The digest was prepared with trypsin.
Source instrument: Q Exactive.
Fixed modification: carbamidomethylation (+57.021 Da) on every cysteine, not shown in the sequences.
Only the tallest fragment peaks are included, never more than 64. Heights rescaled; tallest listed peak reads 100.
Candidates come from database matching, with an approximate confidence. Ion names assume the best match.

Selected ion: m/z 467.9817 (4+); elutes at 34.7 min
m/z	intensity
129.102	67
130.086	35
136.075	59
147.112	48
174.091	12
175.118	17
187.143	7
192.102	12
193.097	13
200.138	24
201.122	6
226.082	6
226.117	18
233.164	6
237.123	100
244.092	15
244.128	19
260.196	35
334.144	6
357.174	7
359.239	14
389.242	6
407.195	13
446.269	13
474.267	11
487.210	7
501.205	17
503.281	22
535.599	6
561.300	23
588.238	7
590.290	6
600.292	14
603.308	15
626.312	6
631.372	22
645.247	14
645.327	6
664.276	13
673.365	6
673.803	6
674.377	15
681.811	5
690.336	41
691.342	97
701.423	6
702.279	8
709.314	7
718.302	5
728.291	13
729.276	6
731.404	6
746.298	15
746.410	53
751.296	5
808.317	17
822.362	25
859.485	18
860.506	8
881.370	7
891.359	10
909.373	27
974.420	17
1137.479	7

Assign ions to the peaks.
129.102 y1-18; 130.086 y1-17; 136.075 Imm-Y; 147.112 y1; 237.123 a2; 260.196 y2; 357.174 internal NEL; 389.242 y3; 487.210 internal DKNE; 501.205 internal DRDN; 503.281 y4; 535.599 y14(3+); 631.372 y5; 859.485 y7; 881.370 a8; 891.359 b8-18; 909.373 b8

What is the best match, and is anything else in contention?
TYDRDNSGTIDKNELK
Reliability: near certain, 99%
Alternatives: nothing close
Likely co-fragmented peptide: SGVSEDALR [z=2] - 175.118 y1; 244.128 b3; 359.239 y3; 474.267 y4; 603.308 y5; 690.336 y6